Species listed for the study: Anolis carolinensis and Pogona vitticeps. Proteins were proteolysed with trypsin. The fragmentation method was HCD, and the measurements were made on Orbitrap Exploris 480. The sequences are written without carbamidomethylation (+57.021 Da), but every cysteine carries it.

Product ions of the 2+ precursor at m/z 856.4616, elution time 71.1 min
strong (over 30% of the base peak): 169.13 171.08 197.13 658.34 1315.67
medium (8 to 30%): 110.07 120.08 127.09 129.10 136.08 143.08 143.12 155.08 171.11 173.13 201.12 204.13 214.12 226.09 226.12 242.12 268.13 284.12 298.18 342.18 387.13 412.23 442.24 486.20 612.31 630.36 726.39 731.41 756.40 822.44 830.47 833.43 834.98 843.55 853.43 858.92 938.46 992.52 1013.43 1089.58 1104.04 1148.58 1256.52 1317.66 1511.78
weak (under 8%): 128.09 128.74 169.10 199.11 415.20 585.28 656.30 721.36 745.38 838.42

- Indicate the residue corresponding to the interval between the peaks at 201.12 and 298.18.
  gap=97.06; residue=proline (P); residue mass=97.05

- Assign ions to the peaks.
  m/z 129.10: y1-18
m/z 173.13: a2
m/z 201.12: b2
m/z 204.13: y2
m/z 298.18: b3
m/z 387.13: PEC internal
m/z 442.24: y4-18
m/z 486.20: VPEC internal
m/z 630.36: y6
m/z 658.34: y12^2+
m/z 731.41: y7
m/z 756.40: y14^2+
m/z 830.47: y8
m/z 1089.58: y10
m/z 1315.67: y12
m/z 1511.78: y14

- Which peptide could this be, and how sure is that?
  TVPVPECVVTGLQQGK
Probability correct: 0.99
Could also be: none in contention

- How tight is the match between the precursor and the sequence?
  Expected m/z 856.4560; deviation +6.5 ppm.